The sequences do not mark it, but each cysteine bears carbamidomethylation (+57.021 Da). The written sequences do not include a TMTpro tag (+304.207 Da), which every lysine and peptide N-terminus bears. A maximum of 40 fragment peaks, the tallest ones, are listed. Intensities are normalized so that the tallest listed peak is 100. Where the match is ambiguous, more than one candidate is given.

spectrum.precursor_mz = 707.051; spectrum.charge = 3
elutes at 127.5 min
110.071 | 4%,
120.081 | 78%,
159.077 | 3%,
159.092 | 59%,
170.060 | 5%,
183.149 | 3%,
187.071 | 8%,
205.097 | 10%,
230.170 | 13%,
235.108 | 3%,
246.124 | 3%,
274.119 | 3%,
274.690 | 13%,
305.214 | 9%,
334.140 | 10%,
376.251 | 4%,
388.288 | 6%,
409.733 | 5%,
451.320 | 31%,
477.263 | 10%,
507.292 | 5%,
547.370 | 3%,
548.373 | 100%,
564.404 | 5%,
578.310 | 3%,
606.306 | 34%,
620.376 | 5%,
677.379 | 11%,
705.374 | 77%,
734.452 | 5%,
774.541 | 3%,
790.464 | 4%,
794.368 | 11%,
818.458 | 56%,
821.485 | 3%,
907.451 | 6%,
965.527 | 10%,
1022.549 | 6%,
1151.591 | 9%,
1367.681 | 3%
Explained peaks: y(1) +K 451.320, y(2) +P 548.373, y(2)^2 274.690, y(3) +W 734.452, y(4) +S 821.485, b(2) +GD 477.263, b(3) +E 606.306, b(4) +V 705.374, b(5) +I 818.458, b(6) +F 965.527, b(7) +G 1022.549, b(8) +E 1151.591, b(10)-H2O 1367.681, a(3) 578.310, a(4) 677.379, a(5) 790.464, internal GE-CO 159.077, internal GE 187.071, internal FG 205.097, internal FS 235.108, internal SW-CO 246.124, internal SW 274.119, internal FGE 334.140, Imm-F 120.081, Imm-W 159.092, whole tag 305.214
Possible peptides: {"GDEVIFGEFSWPK": "very strong, 99%"}
Modified residues: only the fixed ones | Formula: C88[13C]14H149N17[15N]4O27 | Theoretical neutral mass: 2118.1283 Da | Backbone bonds with an ion: 11 of 12 | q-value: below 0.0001 | Source protein: Parafibromin (CDC73, Q6P1J9) | Species: Homo sapiens | Order taken from the database: G1-D2

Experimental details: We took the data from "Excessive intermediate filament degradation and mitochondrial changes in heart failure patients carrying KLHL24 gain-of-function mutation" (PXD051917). This one is from Homo sapiens. The peptides come from proteins digested with trypsin. The instrument was Orbitrap Exploris 480, and the fragmentation method was HCD.